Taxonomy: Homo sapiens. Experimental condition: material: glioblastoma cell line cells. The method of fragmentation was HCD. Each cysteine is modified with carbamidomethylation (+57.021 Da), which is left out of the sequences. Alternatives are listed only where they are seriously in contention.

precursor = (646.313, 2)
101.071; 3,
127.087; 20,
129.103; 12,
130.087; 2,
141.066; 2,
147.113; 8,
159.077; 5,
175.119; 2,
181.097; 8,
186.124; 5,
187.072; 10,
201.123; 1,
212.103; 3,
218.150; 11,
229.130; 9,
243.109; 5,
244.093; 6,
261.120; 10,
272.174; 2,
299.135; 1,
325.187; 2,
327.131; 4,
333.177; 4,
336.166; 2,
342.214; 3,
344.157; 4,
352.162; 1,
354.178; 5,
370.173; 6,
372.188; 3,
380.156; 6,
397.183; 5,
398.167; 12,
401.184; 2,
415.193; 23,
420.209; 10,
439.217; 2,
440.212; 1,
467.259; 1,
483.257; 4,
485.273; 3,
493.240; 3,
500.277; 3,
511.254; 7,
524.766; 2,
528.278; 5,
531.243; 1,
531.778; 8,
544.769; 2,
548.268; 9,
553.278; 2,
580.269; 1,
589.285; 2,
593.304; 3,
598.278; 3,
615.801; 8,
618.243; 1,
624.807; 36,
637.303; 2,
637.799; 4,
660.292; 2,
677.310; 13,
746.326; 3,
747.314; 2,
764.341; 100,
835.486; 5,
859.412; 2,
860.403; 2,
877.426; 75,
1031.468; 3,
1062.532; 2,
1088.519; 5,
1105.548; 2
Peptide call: ADGK[Carbamyl]ISEQSDAK [0.98]
Formula: C51H86N16O23 | Theoretical neutral mass: 1290.6052 Da | Intensity explained: 68% | Species: Homo sapiens | Precursor neutral mass: 1290.611 Da | Order not shown by the fragments: A1-D2
What each peak is: {"101.071": "immonium Q", "129.103": "y1-H2O+", "130.087": "y1-NH3+", "147.113": "y1+", "159.077": "a2+", "187.072": "b2+", "201.123": "y2-NH3+", "218.150": "y2+", "229.130": "int. GK[Carbamyl]", "244.093": "b3+", "333.177": "y3+", "342.214": "int. GK[Carbamyl]I", "344.157": "int. DGK[Carbamyl]", "397.183": "b4-H2O+", "398.167": "b4-NH3+", "415.193": "b4+", "420.209": "y4+", "439.217": "y8++", "511.254": "b5-NH3+", "524.766": "y9++", "528.278": "b5+", "531.243": "y5-NH3+", "544.769": "y10-NH3++", "548.268": "y5+", "553.278": "y10++", "598.278": "b6-NH3+", "637.303": "precursor-H2O++", "637.799": "precursor-NH3++", "677.310": "y6+", "746.326": "y7-H2O+", "747.314": "y7-NH3+", "764.341": "y7+", "859.412": "y8-H2O+", "860.403": "y8-NH3+", "877.426": "y8+", "1088.519": "y10-NH3+", "1105.548": "y10+"}